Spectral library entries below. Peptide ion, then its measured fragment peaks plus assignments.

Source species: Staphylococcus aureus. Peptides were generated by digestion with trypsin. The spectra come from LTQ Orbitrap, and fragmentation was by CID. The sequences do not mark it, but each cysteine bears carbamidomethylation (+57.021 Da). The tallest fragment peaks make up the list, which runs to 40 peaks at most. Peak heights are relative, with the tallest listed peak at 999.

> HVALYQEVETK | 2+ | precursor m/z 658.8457
178.336 16
209.140 64 a2
231.871 13
237.135 137 b2
248.161 37 y2
290.161 48 b3-H2O
305.192 14
308.172 35 b3
356.163 17
356.855 14
359.194 17 y3-H2O
377.202 18 y3
392.403 13
421.060 15
421.256 49 b4
437.053 19
448.033 148
448.711 51
476.272 22 y4
526.298 18
538.301 21
584.319 22 b5
622.055 20
626.035 16
641.137 29
641.335 30
649.003 20
649.680 15
649.841 101 precursor-H2O(2+)
733.372 31 y6
821.427 19
841.419 46 b7
896.437 195 y7
911.955 15
940.488 72 b8
1009.519 139 y8
1069.531 146 b9
1080.557 999 y9
1170.576 29 b10
1179.623 122 y10
Match probability: 99%